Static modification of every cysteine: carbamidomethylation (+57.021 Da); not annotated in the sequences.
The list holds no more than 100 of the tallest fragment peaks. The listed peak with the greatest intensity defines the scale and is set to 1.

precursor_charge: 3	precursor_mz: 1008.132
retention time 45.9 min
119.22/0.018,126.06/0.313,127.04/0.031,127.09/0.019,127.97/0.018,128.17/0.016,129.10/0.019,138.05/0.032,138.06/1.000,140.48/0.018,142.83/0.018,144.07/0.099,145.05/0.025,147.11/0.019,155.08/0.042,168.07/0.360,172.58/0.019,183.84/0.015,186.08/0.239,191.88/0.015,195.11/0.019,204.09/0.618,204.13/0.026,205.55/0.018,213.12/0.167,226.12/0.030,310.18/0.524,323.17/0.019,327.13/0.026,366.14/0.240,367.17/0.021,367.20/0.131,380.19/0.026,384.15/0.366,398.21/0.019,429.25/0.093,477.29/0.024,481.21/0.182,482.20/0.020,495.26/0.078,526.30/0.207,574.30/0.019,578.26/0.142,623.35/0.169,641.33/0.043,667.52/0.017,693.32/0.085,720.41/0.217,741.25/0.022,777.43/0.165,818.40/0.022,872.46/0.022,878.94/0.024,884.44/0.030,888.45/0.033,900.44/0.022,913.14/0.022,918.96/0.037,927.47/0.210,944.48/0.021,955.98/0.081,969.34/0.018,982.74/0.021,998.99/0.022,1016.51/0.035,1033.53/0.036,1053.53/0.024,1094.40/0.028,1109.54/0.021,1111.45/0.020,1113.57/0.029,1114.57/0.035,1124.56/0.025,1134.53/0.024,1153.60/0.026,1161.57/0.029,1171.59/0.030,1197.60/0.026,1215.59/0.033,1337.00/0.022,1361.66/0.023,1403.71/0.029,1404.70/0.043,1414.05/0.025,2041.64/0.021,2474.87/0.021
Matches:
- GDGNQDDGPQQGPPQQGGQQQQGPPPPQGK [90%]
Formula: C123H188N42O48; Calculated monoisotopic mass: 3021.3561 Da; Matched intensity: 20%; Measured neutral mass: 3021.374 Da; Residues whose order the peaks leave open: G1-Q11, P14-Q16, G17-Q20, P27-Q28
Fragment assignments:
129.10  y(1)-H2O
147.11  y(1)
204.13  y(2)
429.25  y(4)
526.30  y(5)
623.35  y(6)
720.41  y(7)
741.25  b(8)-H2O
777.43  y(8)
878.94  y(17)++
888.45  y(9)-NH3
918.96  y(18)-NH3++
927.47  y(18)++
955.98  y(19)++
1016.51  y(10)-NH3
1033.53  y(10)
1403.71  y(14)

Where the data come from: The material is from Homo sapiens. Peptide fragmentation: HCD.